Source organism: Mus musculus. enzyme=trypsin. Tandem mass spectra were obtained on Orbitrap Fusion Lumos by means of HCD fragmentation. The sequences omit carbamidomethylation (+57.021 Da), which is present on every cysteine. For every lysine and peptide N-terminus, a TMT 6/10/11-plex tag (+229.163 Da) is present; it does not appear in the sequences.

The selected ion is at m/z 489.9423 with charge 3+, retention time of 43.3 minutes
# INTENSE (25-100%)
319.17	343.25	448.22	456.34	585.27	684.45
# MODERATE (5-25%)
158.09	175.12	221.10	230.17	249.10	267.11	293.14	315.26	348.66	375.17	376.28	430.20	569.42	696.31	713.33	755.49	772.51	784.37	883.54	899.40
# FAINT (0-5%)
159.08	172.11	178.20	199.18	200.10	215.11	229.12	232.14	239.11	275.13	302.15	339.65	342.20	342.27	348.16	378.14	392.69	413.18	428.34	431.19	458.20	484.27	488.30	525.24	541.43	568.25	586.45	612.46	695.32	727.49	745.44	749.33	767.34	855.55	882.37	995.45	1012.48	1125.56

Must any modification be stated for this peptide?
Negative.

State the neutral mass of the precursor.
1466.805 Da, found by subtracting 1.00728 from the m/z and multiplying the difference by 3.

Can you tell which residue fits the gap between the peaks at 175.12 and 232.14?
The two peaks differ by 57.02; this matches glycine (G), residue mass 57.02.

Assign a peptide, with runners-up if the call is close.
ILLDAQHESGR [firm, 99%]

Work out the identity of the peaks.
y1-NH3 (158.09); AQ-CO internal (172.11); y1 (175.12); AQ internal (200.10); y2-NH3 (215.11); LD internal (229.12); whole tag (230.17); y2 (232.14); HE-CO internal (239.11); HE-H2O internal (249.10); HE internal (267.11); y5²⁺ (293.14); y3-NH3 (302.15); a1 (315.26); y3 (319.17); LLD internal (342.20); b1 (343.25); y6-H2O²⁺ (348.16); y6-NH3²⁺ (348.66); y7²⁺ (392.69); a2 (428.34); y4-H2O (430.20); y4-NH3 (431.19); y4 (448.22); b2 (456.34); prec-NH3³⁺ (484.27); a3 (541.43); y5-NH3 (568.25); b3 (569.42); y5 (585.27); b4 (684.45); y6-H2O (695.32); y6-NH3 (696.31); y6 (713.33); a5 (727.49); b5 (755.49); y7-NH3 (767.34); y7 (784.37); a6 (855.55); y8-NH3 (882.37); b6 (883.54); y8 (899.40); y9-NH3 (995.45); y9 (1012.48); y10 (1125.56)

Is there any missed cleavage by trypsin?
It has none.